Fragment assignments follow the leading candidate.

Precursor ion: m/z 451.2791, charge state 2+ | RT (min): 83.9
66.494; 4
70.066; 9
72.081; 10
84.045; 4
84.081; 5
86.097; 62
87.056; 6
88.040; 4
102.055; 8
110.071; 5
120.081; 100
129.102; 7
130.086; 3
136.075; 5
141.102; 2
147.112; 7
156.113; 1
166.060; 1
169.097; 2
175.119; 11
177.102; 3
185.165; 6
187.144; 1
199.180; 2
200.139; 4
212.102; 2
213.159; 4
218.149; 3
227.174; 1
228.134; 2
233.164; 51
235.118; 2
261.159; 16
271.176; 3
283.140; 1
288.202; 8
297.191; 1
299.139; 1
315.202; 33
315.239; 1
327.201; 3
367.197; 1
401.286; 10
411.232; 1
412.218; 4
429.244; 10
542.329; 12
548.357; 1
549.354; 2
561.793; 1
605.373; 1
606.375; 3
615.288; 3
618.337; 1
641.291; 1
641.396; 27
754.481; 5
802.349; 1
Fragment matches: 147.112 y1 +K | 218.149 y2 +A | 315.202 y3 +P | 429.244 y4 +N | 542.329 y5 +L | 641.396 y6 +V | 754.481 y7 +L | 261.159 b2 +FL | 129.102 y1-H2O | 130.086 y1-NH3 | 200.139 y2-H2O | 297.191 y3-H2O | 411.232 y4-H2O | 412.218 y4-NH3 | 233.164 a2 | 141.102 int. PA-CO | 169.097 int. PA | 185.165 int. LV-CO | 212.102 int. NP | 213.159 int. LV | 228.134 int. LN | 283.140 int. NPA | 327.201 int. VLN | 70.066 imm P | 72.081 imm V | 84.081 imm K-NH3 | 86.097 imm L/I | 87.056 imm N | 120.081 imm F
Matches:
1) FLVLNPAK, high, 99%
Modifications: none
Error: +0.4 ppm
Bonds covered: 7 of 7
Protein match: MAP/microtubule affinity-regulating kinase 4 (Mark4, Q8CIP4)
Location: 290-297
Organism: Mus musculus

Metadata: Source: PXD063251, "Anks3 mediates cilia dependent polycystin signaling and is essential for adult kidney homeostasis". The sample comes from Mus musculus. Experimental condition: strain: Pkd1 flox/flox; Pax8rtTA; TetOCre; material: primary kidney cell culture; extract: anti-Anks3 immunoprecipitate, 75 kDa gel band. Cleaved with trypsin. Source instrument: Q Exactive Plus.